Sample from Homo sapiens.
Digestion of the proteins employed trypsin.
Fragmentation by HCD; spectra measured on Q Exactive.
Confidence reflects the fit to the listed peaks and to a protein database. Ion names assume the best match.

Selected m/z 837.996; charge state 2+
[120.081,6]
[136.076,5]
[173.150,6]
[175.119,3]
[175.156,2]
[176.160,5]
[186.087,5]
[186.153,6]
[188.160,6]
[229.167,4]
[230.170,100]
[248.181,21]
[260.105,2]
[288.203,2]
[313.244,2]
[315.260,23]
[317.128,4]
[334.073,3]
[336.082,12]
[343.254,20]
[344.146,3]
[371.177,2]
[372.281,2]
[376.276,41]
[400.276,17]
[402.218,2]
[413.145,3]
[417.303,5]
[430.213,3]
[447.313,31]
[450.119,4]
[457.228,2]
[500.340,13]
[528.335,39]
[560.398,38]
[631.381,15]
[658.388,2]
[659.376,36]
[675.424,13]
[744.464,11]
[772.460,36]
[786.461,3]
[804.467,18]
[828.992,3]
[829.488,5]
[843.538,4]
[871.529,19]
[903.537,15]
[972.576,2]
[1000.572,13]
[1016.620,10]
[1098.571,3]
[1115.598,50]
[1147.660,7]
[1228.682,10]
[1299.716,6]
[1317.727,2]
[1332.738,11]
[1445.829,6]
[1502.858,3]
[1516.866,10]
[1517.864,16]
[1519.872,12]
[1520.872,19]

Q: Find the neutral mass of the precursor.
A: 1673.977 Da, from (m/z − 1.00728) × 2.

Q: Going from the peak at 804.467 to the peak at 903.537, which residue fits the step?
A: That is a gap of 99.070, so it matches valine (V) (residue mass 99.068).

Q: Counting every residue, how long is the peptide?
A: Residue count: 11.

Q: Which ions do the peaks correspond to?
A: GQ internal at 186.09 | tag ion at 230.17 | QM internal at 260.11 | a1 at 315.26 | GQM internal at 317.13 | b1 at 343.25 | VED internal at 344.15 | a2 at 372.28 | y1 at 376.28 | b2 at 400.28 | GQML internal at 430.21 | y2 at 447.31 | LVED internal at 457.23 | a3 at 500.34 | b3 at 528.34 | y3 at 560.40 | a4 at 631.38 | b4 at 659.38 | y4 at 675.42 | a5 at 744.46 | b5 at 772.46 | y5-H2O at 786.46 | y5 at 804.47 | precursor-H2O^2 at 828.99 | precursor-NH3^2 at 829.49 | a6 at 843.54 | b6 at 871.53 | y6 at 903.54 | a7 at 972.58 | b7 at 1000.57 | y7 at 1016.62 | b8-NH3 at 1098.57 | b8 at 1115.60 | y8 at 1147.66 | b9 at 1228.68 | b10 at 1299.72 | y10 at 1332.74

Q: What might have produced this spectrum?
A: [TMT6plex]-LGQMLVEDIAK[TMT6plex] (0.99)